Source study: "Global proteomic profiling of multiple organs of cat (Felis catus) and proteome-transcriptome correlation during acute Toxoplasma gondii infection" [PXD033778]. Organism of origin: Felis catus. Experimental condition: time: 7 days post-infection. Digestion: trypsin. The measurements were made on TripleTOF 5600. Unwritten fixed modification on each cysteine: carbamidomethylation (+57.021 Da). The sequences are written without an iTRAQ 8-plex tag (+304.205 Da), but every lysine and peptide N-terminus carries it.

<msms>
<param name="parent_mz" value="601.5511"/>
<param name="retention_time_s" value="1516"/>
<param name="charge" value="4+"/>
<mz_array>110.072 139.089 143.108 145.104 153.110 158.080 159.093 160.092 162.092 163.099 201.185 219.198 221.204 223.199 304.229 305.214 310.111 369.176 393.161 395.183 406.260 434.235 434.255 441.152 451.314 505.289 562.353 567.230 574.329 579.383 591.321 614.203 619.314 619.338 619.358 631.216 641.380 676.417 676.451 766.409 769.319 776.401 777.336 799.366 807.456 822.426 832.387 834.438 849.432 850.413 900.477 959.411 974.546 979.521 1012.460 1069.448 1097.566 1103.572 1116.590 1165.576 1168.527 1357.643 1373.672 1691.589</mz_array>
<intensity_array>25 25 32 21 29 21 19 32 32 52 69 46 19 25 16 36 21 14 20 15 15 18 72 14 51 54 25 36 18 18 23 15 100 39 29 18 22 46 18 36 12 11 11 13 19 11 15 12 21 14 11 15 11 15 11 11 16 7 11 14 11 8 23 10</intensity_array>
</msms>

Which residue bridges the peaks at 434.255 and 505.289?
A gap of 71.034 fits alanine (A), residue mass 71.037.

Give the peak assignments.
ion	m/z
y1+	451.314
y2+	579.383
y3+	676.417
y4+	807.456
y6+	979.521
y7+	1116.590
b1+	434.255
b2+	505.289
b3+	619.338
b4+	766.409
y2-NH3+	562.353
y10-CH4SO+	1373.672
b5-H2O+	849.432
b5-NH3+	850.413
a1+	406.260
int. HGDM	441.152
immonium H	110.072
cleaved tag	305.214

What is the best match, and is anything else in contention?
EANFTVSSM[Oxidation]HGDMPQK
Confidence: 0.98
Alternatives: nothing close